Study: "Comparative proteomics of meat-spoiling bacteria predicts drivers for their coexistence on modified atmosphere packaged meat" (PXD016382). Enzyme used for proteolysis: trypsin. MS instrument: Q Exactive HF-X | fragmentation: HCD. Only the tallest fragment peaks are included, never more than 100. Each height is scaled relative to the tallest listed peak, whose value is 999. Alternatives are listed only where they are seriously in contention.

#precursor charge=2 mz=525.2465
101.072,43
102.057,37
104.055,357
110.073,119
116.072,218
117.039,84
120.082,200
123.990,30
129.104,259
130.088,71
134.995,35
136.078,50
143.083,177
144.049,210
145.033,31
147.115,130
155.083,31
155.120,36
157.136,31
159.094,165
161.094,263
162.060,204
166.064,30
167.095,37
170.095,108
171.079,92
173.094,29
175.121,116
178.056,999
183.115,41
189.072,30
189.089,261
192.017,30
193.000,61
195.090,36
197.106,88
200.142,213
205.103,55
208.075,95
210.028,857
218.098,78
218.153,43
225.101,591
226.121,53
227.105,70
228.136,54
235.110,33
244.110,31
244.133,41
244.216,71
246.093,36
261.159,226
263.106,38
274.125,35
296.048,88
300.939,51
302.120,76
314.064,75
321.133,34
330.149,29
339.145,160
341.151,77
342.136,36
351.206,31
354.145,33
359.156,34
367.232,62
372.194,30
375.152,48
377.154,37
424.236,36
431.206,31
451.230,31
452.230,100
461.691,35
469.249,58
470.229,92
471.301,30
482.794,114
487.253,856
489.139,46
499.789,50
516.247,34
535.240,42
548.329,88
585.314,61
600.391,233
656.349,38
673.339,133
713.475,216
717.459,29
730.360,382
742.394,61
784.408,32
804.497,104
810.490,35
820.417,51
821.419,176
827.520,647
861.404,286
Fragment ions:
102.06 E immonium
104.06 M immonium
129.10 y1-H2O
130.09 y1-NH3
147.12 y1
159.09 W immonium
161.09 a2
171.08 b2-H2O
189.09 b2
244.13 y4^2
261.16 y2
302.12 b3-H2O
341.15 internal PEN
372.19 y3-H2O
375.15 internal MGW
377.15 b4
431.21 y7^2
469.25 y4-H2O
470.23 y4-NH3
487.25 y4
673.34 y5
730.36 y6
861.40 y7
Match: STMGWPENK
Confidence: 99%
PTMs: none
Elemental formula: C45H68N12O15S
Error: +13.0 ppm
Intensity explained: 32%
Cleavages seen: 6 of 8
Precursor neutral mass: 1048.478 Da
Peptide ends: one end was not made by the enzyme
Order not fixed by the main ion series: S1-T2, P6-E7